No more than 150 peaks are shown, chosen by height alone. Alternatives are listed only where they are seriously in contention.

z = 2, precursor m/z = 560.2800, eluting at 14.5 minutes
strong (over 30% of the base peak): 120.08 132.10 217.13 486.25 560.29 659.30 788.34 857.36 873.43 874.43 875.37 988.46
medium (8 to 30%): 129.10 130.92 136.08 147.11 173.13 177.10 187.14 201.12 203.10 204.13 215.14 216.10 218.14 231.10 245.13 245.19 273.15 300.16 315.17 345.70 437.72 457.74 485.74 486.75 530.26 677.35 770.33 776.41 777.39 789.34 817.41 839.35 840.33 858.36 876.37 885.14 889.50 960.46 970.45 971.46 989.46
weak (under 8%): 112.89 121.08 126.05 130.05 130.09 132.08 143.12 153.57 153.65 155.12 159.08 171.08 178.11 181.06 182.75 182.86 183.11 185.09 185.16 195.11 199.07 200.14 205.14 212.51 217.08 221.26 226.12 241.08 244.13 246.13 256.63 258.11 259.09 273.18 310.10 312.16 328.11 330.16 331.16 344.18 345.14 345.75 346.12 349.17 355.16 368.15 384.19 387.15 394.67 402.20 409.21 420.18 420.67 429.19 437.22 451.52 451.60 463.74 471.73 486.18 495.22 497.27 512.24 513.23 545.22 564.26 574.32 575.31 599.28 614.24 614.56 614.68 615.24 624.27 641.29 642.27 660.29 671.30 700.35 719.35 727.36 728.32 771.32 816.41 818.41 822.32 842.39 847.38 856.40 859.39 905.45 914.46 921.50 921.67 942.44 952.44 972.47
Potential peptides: {"KDASQEESLI": 0.99}
Formula: C46H78N12O20
Calculated mass: 1118.5455 Da
Precursor mass error: -0.1 ppm
Matched intensity: 40%
Cleavages seen: 8 of 9
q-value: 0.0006
Protein: V-type proton ATPase subunit B (VMA2, P16140)
Species: Saccharomyces cerevisiae
Stretches of unproven order: K1-D2
Peak identities: {"857.36": "b8-H2O", "875.37": "b8", "132.10": "y1", "988.46": "b9", "788.34": "b7", "659.30": "b6", "970.45": "b9-H2O", "858.36": "b8-H2O M+1", "245.19": "y2", "530.26": "b5", "876.37": "b8 M+1", "971.46": "b9-H2O M+1", "960.46": "a9", "315.17": "b3", "989.46": "b9 M+1", "789.34": "b7 M+1", "770.33": "b7-H2O", "244.13": "b2", "384.19": "b4-H2O", "328.11": "EES-H2O internal", "642.27": "b6-NH3", "513.23": "b5-NH3", "512.24": "b5-H2O", "402.20": "b4", "771.32": "b7-NH3", "847.38": "a8", "429.19": "b8-H2O++", "346.12": "EES internal", "226.12": "b2-H2O", "394.67": "b7++", "330.16": "b6++", "641.29": "b6-H2O", "700.35": "y6-H2O", "256.63": "b5-H2O++", "345.14": "SQE internal"}

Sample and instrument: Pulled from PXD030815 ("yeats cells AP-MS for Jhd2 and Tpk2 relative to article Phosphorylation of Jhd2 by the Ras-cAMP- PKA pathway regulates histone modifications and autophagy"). Taxonomy: Saccharomyces cerevisiae. Yeast grown in YPD to OD600 1.0; bead-beater lysis; anti-FLAG or IgG bead pull-down of tagged bait; on-bead reduction, alkylation, trypsin digestion; C18 desalting; nanoLC (PepMap C18, 70 min gradient) on Q Exactive HF, DDA; Proteome Discoverer search with phosphosites. Conditions of this sample: material: affinity-purified protein complexes from cell lysate; medium: YPD rich medium; time: grown to OD600 1.0; extract: anti-FLAG or IgG bead affinity purification, on-bead trypsin digest. Digest: trypsin. Data were collected with HCD fragmentation on Q Exactive HF.